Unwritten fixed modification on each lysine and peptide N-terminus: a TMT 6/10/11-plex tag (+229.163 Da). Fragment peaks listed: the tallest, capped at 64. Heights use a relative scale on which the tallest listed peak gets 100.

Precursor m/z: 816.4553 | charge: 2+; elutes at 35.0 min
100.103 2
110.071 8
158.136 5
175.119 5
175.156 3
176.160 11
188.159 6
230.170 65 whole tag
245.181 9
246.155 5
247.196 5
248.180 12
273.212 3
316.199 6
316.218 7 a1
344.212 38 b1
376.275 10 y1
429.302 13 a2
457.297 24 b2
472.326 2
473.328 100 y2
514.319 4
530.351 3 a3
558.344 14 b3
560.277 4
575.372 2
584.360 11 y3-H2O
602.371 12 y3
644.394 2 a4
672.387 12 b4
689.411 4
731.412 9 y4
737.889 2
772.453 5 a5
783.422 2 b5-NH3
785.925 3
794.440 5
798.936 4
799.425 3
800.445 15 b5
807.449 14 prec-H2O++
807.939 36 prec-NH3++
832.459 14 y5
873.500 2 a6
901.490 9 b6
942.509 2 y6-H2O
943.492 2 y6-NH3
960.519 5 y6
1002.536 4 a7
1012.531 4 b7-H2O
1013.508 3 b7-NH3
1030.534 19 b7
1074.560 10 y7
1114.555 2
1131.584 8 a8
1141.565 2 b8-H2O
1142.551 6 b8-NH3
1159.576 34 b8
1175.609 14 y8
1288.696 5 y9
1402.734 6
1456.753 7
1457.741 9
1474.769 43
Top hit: NLTNQTEEPK
Confidence: 99%
Other possibilities: n/a
Mods: only the fixed ones
Calculated mass: 1630.8932 Da
Precursor error: +1.7 ppm
Matched intensity: 75%
Bond coverage: 9 of 9
Taxon: Plasmodium falciparum
Observed mass: 1630.896 Da

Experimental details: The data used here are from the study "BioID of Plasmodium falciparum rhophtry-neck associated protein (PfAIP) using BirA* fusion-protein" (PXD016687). Sample origin: Plasmodium falciparum. Recorded for this sample: material: schizont-infected erythrocytes; genotype: PfAIP-2xFKBP-GFP with mCherry-FRB-BirA* ligase; extract: streptavidin enrichment of biotinylated proteins; method: TMT labelling, nanoLC-MS/MS Q Exactive Plus, positive DDA; mixed samples: rapalog-treated and untreated. The digestion used trypsin.